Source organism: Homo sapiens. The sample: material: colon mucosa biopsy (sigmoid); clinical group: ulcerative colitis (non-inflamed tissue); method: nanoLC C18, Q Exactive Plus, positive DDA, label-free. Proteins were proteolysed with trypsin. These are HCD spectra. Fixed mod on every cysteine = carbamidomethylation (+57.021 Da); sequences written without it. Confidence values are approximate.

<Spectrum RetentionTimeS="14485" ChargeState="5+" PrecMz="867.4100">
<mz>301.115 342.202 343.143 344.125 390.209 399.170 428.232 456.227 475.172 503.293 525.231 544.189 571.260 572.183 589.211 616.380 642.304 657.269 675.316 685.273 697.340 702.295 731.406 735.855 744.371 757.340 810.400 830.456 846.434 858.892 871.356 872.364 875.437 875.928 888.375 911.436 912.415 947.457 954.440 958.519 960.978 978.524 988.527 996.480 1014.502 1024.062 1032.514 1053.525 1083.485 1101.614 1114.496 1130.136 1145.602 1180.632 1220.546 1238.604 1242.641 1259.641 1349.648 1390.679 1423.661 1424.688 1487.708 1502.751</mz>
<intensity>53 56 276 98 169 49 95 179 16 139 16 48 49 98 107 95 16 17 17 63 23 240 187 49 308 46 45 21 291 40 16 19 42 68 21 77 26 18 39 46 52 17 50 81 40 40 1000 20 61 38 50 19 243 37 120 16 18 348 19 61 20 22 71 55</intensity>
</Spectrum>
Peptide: GQDMETEAHQNKLEEMINELAVAMTAVKHEQEYMEVR picked at isotope +1, 0.90
Mods: none | Elemental formula: C181H291N51O64S4 | Intensity explained: 12% | Protein match: Transmembrane emp24 domain-containing protein 2 (TMED2, Q15363) | Protein positions: 118-154 | Measured neutral mass: 4332.014 Da (M+1 peak) | Residues the ladder does not order: G1-D3, M4-E19, T25-K28, Q31-E32, Y33-R37
Annotated peaks: 301.115 -> b3 | 697.340 -> y5 | 810.400 -> y13²⁺ | 875.928 -> y14²⁺ | 911.436 -> y15²⁺ | 954.440 -> y7 | 960.978 -> y16²⁺ | 996.480 -> y17²⁺ | 1083.485 -> y8 | 1114.496 -> b19²⁺ | 1220.546 -> y9